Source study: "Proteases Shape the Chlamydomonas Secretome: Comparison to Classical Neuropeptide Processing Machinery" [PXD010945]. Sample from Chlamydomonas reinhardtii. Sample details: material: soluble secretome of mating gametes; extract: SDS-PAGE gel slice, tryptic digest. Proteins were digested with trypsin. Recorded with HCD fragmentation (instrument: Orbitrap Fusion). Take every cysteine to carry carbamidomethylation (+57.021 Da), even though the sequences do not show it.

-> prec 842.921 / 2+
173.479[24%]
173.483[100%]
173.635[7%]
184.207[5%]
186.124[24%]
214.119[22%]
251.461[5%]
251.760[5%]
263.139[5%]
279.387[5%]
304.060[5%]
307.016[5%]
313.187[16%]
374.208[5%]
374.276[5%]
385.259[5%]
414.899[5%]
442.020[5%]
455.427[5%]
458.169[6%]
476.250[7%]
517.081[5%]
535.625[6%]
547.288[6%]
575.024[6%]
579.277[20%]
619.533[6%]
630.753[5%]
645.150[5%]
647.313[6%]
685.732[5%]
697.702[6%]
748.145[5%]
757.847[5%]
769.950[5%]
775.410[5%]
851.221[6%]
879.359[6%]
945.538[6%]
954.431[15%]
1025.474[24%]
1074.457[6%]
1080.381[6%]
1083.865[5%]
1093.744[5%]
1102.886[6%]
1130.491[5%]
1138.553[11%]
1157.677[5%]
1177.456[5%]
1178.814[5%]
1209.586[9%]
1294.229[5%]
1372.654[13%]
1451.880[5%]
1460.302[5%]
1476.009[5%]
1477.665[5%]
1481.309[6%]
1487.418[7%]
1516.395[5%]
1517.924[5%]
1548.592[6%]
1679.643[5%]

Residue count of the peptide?
Length: 15 residues.

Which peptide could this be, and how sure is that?
NVVYAIAFNNPYGDK [near certain]

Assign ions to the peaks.
579.277  y5
954.431  y8
1025.474  y9
1138.553  y10
1209.586  y11
1372.654  y12
214.119  b2
313.187  b3
476.250  b4
547.288  b5
186.124  a2

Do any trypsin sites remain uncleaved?
It has none.

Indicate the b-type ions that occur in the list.
b2, b3, b4 and b5.

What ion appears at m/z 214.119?
Peak m/z 214.119 -> b2: the first 2 residues (NV), charge 1+.

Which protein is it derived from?
Dynein assembly factor with WD repeat domains 1 (DAW1, Q3Y8L7), residues 137 to 151.